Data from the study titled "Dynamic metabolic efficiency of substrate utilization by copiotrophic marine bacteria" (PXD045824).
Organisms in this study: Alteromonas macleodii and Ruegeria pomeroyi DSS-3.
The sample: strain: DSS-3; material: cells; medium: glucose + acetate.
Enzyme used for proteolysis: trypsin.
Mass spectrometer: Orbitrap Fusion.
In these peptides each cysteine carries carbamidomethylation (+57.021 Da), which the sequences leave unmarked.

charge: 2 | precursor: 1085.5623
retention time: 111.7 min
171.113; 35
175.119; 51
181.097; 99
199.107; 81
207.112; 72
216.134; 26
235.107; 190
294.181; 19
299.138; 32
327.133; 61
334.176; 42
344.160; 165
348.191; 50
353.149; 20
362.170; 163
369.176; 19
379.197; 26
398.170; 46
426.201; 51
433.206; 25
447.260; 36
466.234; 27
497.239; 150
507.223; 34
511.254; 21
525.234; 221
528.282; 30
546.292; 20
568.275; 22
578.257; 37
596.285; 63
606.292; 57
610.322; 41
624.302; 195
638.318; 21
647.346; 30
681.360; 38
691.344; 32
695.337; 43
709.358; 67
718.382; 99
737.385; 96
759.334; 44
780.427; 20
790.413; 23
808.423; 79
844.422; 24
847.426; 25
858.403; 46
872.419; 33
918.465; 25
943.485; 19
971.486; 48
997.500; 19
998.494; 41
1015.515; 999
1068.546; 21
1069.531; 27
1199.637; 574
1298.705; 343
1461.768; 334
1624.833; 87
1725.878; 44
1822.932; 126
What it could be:
1. YALPTYYVIAPAEASSNLAR, secure
Chemical formula: C100H152N24O30; Precursor error: -0.3 ppm; Intensity explained: 84%; Cleavages seen: 13 of 19; From protein: Glutamyl-tRNA(Gln) amidotransferase subunit A (gatA, Q5LP80); Protein positions: 309-328; Taxon: Ruegeria pomeroyi; Observed mass: 2169.110 Da; Order not fixed by the main ion series: Y1-A2, I9-A10, S15-A19
Peaks accounted for: 1015.515 = y_10, 1199.637 = y_12, 1298.705 = y_13, 1461.768 = y_14, 525.234 = int. PTYY, 624.302 = int. PTYYV, 235.107 = b_2, 344.160 = int. PTY-H2O, 362.170 = int. PTY, 1822.932 = y_17, 181.097 = int. PT-H2O, 718.382 = y_7, 737.385 = int. PTYYVI, 1624.833 = y_15, 199.107 = int. PT, 207.112 = a_2, 709.358 = b_6, 327.133 = int. YY, 175.119 = y_1, 426.201 = int. YYV, 348.191 = b_3, 971.486 = b_8, 1725.878 = y_16, 998.494 = y_10-NH3, 681.360 = a_6, 447.260 = int. YVIA, 171.113 = int. PT-CO, 872.419 = b_7, 691.344 = b_6-H2O, 299.138 = int. YY-CO, 528.282 = b_5-H2O, 647.346 = y_6, 1069.531 = y_11-NH3, 918.465 = y_9, 847.426 = y_8, 844.422 = a_7, 1068.546 = y_11-H2O, 546.292 = b_5, 943.485 = a_8, 369.176 = int. APAE, 997.500 = y_10-H2O